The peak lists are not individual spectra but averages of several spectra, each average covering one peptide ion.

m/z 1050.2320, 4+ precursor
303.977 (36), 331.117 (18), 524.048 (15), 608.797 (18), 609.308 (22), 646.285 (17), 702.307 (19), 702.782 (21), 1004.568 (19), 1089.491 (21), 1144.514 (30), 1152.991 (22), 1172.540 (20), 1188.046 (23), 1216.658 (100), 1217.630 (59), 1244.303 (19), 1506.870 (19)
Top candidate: EGDKSFYFDTNVAYSVAQQNDWEATDPAFREANVQGK (possible, 60%); or other (possible, 40%)
Peak identities:
1216.658 y(11)
1188.046 y(21)^2+
1089.491 b(9)
702.307 b(12)^2+
646.285 b(6)-H2O

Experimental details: The sample was obtained from Escherichia coli. Fragmentation = HCD.